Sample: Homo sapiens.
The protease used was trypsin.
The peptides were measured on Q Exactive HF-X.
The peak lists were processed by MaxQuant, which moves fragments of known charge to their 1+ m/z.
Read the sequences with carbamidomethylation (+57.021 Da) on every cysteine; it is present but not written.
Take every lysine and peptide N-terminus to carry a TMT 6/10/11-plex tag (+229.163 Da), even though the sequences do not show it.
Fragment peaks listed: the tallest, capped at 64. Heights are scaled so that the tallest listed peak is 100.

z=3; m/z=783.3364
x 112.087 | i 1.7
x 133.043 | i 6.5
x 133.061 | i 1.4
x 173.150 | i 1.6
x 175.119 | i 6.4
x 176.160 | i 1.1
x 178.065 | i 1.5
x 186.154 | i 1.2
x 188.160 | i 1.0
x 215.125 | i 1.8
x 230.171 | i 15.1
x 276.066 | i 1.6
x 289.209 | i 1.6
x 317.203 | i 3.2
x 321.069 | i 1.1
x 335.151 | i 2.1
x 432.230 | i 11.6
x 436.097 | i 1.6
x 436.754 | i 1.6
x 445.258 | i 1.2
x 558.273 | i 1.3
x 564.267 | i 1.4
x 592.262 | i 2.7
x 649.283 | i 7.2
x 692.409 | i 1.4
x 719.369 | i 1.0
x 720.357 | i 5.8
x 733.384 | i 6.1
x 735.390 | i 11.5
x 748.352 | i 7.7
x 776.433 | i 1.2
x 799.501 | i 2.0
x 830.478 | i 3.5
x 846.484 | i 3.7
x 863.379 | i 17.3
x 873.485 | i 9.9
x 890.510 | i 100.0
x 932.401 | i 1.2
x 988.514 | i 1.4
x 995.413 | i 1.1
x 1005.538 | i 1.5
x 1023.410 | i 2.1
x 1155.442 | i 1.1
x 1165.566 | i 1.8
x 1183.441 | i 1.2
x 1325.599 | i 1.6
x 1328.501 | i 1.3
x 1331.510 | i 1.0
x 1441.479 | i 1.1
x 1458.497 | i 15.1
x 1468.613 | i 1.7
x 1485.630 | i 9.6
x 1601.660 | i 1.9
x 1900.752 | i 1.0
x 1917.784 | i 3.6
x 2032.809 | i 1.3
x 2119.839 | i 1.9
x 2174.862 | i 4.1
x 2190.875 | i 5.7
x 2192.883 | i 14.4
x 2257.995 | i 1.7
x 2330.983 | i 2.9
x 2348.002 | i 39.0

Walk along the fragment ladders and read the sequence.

Given a precursor m/z of 783.3364 and a charge of 3+, the neutral mass equals 2346.987 Da.

y series (read from the C-terminus; start 19.018, water plus a proton):
y1 175.119: +156.101 = R
y2 335.151: +160.032 = C(+57.02)
y3 692.409: +357.258 = K(+229.16)
y5 890.510: +198.101 = a mass that would fit P + T
y6 1005.538: +115.028 = D
y7 1165.566: +160.028 = C(+57.02)
y8 1325.599: +160.033 = C(+57.02)
y9 1485.630: +160.031 = C(+57.02)
Delta (MH+ - last y): 862.36 = an unresolved gap

b series from the N-terminal end, starting value H+ (1.007):
b1 317.203: +316.196 = S with the terminal +229.16
b2 432.230: +115.027 = D
b3 592.262: +160.032 = C(+57.02)
b4 649.283: +57.021 = G
b5 748.352: +99.069 = V
b6 863.379: +115.027 = D
b7 1023.410: +160.031 = C(+57.02)
b8 1183.441: +160.031 = C(+57.02)
b10 1458.497: +275.056 = a mass that would fit C(+57.02) + D

These steps get as far as SDCGVDCCCD(198.101 Da)KCR, leaving the gaps open.

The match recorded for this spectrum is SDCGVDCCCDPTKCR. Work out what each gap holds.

Gap 198.101 -> PT (198.100)
Its calculated mass is 2346.989 Da, and the precursor gives 2346.987.

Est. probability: 99%
What each peak is:
- imm(R-NH3), 112.087
- imm(C(cam)), 133.043
- y1, 175.119
- intact tag, 230.171
- internal DC, 276.066
- a1, 289.209
- b1, 317.203
- internal CC, 321.069
- y2, 335.151
- b2, 432.230
- internal DCC, 436.097
- y5-H2O^2, 436.754
- a3, 564.267
- b3, 592.262
- b4, 649.283
- y3, 692.409
- a5, 720.357
- b5, 748.352
- y4-NH3, 776.433
- b6, 863.379
- y5-NH3, 873.485
- y5, 890.510
- y6-NH3, 988.514
- a7, 995.413
- y6, 1005.538
- b7, 1023.410
- a8, 1155.442
- y7, 1165.566
- b8, 1183.441
- y8, 1325.599
- b10, 1458.497
- y9-NH3, 1468.613
- y9, 1485.630
- precursor, 2348.002